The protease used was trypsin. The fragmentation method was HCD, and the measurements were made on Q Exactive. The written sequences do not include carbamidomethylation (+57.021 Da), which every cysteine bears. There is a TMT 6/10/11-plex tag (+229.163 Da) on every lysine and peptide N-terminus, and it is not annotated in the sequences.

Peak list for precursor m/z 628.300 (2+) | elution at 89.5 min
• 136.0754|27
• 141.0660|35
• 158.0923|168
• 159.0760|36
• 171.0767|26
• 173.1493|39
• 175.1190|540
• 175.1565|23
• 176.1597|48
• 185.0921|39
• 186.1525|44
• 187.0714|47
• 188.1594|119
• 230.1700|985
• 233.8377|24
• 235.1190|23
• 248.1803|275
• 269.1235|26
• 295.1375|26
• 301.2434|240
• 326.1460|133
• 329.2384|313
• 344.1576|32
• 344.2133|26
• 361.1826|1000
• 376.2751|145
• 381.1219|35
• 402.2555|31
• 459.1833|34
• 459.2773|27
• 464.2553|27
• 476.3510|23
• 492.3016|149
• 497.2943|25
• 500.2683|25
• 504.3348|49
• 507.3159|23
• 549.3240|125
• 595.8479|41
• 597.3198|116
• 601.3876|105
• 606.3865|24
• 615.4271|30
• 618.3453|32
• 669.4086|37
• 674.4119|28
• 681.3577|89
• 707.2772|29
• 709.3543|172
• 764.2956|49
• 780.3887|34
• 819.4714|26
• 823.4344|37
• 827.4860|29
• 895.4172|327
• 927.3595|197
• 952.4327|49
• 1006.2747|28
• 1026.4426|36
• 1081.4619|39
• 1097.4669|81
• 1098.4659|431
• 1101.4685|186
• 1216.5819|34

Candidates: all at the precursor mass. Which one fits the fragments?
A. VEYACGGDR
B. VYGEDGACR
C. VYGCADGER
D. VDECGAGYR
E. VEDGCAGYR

C, i.e. VYGCADGER. Compare the matched b and y ions: 4 for A, 8 for B, 12 for C, 4 for D and 4 for E.

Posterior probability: 99%
Identified fragments:
m/z 175.1190: y1
m/z 361.1826: y3
m/z 707.2772: y6
m/z 764.2956: y7
m/z 927.3595: y8
m/z 329.2384: b1
m/z 492.3016: b2
m/z 549.3240: b3
m/z 709.3543: b4
m/z 780.3887: b5
m/z 895.4172: b6
m/z 952.4327: b7
m/z 158.0923: y1-NH3
m/z 344.1576: y3-NH3
m/z 459.1833: y4-NH3
m/z 301.2434: a1
m/z 681.3577: a4
m/z 159.0760: internal-AD-CO
m/z 187.0714: internal-AD
m/z 381.1219: internal-YGC
m/z 136.0754: immonium Y
m/z 230.1700: whole tag